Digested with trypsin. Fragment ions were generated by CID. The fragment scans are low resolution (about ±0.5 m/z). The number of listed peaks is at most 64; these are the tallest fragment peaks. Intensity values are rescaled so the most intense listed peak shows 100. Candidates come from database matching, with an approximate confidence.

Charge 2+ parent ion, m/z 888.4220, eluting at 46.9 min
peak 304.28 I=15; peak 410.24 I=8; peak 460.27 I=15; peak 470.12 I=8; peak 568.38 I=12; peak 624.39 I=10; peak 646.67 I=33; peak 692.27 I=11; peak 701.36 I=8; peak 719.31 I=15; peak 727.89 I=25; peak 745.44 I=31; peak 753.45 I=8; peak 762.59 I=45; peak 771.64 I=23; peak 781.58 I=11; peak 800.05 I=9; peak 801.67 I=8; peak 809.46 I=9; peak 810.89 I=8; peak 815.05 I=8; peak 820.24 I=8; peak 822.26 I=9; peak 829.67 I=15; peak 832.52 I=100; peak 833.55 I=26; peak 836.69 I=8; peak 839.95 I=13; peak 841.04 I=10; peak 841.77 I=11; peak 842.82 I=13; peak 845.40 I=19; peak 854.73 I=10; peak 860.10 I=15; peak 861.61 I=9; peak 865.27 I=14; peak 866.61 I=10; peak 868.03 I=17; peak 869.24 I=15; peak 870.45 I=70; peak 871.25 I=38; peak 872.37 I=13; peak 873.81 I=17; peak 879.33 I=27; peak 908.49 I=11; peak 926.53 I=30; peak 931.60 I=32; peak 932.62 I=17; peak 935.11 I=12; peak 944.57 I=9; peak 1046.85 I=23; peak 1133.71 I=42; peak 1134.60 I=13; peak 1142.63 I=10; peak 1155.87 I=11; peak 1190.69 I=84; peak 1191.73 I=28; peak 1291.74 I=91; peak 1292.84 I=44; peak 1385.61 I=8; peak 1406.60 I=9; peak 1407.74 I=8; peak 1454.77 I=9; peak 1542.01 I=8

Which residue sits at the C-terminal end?
Lysine, i.e. K.

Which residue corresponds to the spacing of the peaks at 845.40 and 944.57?
Spacing 99.17 -> valine (V), residue mass 99.07.

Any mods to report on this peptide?
The answer is no.

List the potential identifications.
YASYTGSDVSEENLIK [high]

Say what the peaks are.
  745.44 y6
  832.52 y7
  931.60 y8
  1133.71 y10
  1190.69 y11
  1291.74 y12
  646.67 y12^2
  1454.77 y13
  727.89 y13^2
  771.64 y14^2
  845.40 b8
  944.57 b9
  762.59 y14-18^2
  304.28 b3-18
  568.38 b5-18
  926.53 b9-18
  1142.63 b11-18
  1385.61 b13-18
  879.33 parent-18^2
  833.55 y7+i
  932.62 y8+i
  1134.60 y10+i
  1191.73 y11+i
  1292.84 y12+i

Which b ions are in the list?
b8 and b9.

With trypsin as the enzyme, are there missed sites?
None.